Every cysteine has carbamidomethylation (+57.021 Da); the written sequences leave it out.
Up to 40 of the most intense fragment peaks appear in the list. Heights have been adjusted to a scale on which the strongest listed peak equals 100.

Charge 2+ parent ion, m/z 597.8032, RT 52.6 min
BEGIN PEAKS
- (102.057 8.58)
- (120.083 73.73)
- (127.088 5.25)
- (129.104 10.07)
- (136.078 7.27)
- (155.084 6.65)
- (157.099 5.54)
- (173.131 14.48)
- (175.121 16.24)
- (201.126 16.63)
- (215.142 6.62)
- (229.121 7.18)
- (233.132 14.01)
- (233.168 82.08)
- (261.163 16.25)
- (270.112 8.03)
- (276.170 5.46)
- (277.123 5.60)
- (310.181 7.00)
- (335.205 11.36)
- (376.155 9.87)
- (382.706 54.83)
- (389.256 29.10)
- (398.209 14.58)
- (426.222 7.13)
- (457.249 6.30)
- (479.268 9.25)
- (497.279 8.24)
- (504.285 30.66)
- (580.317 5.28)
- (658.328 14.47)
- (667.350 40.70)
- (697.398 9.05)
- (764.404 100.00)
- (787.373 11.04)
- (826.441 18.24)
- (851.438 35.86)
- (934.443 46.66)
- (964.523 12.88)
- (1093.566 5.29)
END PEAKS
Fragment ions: imm E 102.057 | imm F 120.083 | y1-H2O 129.104 | imm Y 136.078 | a2 233.168 | b2 261.163 | y2 310.181 | y3 457.249 | y5 658.328 | y6 787.373 | y7 934.443
Peptide: FIFESNFYK (0.99)
Molecular formula: C60H79N11O15 | Calculated mass: 1193.5757 Da | Error: +13.5 ppm | Bonds covered: 5 of 8 | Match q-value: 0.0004 | Stretches of unproven order: F1-I2, S5-N6, Y8-K9

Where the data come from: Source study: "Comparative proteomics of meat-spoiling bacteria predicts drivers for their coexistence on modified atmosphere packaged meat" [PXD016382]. Sample details: material: bacterial cells; medium: meat simulation medium; time: exponential growth phase. The peptides come from proteins digested with trypsin. Note that the data were acquired on Q Exactive HF-X with HCD fragmentation.